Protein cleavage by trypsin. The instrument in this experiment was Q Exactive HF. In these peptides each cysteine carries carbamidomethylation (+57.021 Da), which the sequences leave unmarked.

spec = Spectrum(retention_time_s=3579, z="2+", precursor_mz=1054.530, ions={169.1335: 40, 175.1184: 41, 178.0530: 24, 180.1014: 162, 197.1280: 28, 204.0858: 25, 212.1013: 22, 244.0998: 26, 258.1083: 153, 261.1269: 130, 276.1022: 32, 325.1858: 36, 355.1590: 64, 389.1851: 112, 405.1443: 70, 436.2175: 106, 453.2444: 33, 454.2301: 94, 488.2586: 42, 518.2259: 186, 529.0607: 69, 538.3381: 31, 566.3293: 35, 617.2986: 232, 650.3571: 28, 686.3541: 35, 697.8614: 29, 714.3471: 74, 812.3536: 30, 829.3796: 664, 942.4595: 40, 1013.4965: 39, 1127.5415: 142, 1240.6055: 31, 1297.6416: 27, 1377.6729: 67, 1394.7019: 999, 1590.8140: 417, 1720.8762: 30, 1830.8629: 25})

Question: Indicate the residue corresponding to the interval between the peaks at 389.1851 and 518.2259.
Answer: The spacing comes out at 129.0408. That corresponds to glutamate (E), residue mass 129.0426.

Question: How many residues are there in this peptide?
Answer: 19 amino acid residues.

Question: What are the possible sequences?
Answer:
1) LM[Oxidation]QEPVPGINAIPDEQNAR (prob. 0.99)

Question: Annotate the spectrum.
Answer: y1 = 175.1184, b2-CH4SO = 197.1280, int(QE) = 258.1083, b2 = 261.1269, int(M[Oxidation]Q) = 276.1022, b3-CH4SO = 325.1858, int(QEP) = 355.1590, b3 = 389.1851, int(M[Oxidation]QE) = 405.1443, int(PGINA) = 453.2444, b4-CH4SO = 454.2301, y4 = 488.2586, b4 = 518.2259, int(PGINAI) = 566.3293, y5 = 617.2986, a6 = 686.3541, y13^2+ = 697.8614, b6 = 714.3471, y7-NH3 = 812.3536, y7 = 829.3796, y8 = 942.4595, y9 = 1013.4965, y10 = 1127.5415, y12 = 1297.6416, y13-NH3 = 1377.6729, y13 = 1394.7019, y15 = 1590.8140

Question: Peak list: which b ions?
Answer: b2, b3, b4 and b6.

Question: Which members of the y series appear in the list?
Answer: y1, y4, y5, y7, y8, y9, y10, y12, y13 and y15.

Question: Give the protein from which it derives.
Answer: UBC core domain-containing protein (DPMN_121112, A0A9D4JQT1), residues 16 to 34.